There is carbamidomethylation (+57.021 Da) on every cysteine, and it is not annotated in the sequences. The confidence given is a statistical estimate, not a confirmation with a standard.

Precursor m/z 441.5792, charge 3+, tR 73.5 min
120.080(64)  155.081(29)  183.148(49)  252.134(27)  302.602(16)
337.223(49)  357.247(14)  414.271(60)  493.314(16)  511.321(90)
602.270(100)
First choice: PYHGFPIPGPLK [0.90]
Formula: C66H95N15O14; Mass error: -1.9 ppm; Explained intensity: 75%; Cleavages seen: 4 of 11; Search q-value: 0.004; Measured neutral mass: 1321.716 Da
Peak assignments:
120.080(64)[immonium F]  155.081(29)[internal PG]  183.148(49)[n/a]  252.134(27)[internal PGP]  302.602(16)[n/a]
337.223(49)[n/a]  357.247(14)[y(3)]  414.271(60)[y(4)]  493.314(16)[n/a]  511.321(90)[y(5)]
602.270(100)[b(5)]

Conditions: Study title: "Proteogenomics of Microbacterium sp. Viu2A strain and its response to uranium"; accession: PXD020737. Species: Microbacterium sp. The sample: strain: Viu2A. Digested with trypsin. What were the spectra measured on? Q Exactive HF.